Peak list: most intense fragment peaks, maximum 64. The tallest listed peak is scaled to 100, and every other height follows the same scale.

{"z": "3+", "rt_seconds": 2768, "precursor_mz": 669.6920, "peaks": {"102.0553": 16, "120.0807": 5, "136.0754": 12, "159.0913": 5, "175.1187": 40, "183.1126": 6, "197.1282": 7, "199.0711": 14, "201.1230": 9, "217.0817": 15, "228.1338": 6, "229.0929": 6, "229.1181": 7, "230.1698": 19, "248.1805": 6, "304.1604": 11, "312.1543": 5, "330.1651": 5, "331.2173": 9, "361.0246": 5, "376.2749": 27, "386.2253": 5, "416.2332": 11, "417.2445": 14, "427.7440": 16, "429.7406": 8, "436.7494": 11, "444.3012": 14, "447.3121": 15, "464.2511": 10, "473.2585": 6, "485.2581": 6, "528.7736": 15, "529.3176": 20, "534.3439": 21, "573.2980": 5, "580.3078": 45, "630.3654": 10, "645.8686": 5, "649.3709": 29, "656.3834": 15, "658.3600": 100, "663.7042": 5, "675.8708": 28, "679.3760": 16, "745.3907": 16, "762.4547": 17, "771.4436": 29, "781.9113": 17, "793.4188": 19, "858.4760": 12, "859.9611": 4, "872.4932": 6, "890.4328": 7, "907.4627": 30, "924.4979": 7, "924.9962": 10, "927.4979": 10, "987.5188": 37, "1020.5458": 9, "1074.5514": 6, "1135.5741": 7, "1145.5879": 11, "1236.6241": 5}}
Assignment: (tmt)-GELEITDLNNVYLER [almost certain]
Mods: a TMT 6/10/11-plex tag on the N-terminus
Precursor error: +0.9 ppm
Explained intensity: 58%
Protein's organism: Oceanidesulfovibrio marinus
Order not shown by the fragments: G1-E2
Assignments: [(102.0553, "immonium E"), (136.0754, "immonium Y"), (175.1187, "y1"), (199.0711, "int. TD-18"), (201.1230, "int. DL-28"), (217.0817, "int. TD"), (228.1338, "int. LN"), (229.0929, "int. NN"), (229.1181, "int. DL"), (230.1698, "whole tag"), (304.1604, "y2"), (312.1543, "int. ITD-18"), (330.1651, "int. ITD"), (416.2332, "b2"), (417.2445, "y3"), (485.2581, "int. ELEI"), (529.3176, "b3"), (580.3078, "y4"), (630.3654, "a4"), (658.3600, "b4"), (679.3760, "y5"), (771.4436, "b5"), (793.4188, "y6"), (872.4932, "b6"), (890.4328, "y7-17"), (907.4627, "y7"), (987.5188, "b7"), (1020.5458, "y8"), (1135.5741, "y9"), (1236.6241, "y10")]

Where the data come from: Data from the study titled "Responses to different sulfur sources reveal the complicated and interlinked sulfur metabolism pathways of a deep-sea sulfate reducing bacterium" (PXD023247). The sample comes from Oceanidesulfovibrio marinus. Sample conditions: run type: fraction series; strain: CS1; material: cells. Proteolysis: trypsin. Instrument = Q Exactive Plus; fragmentation = HCD.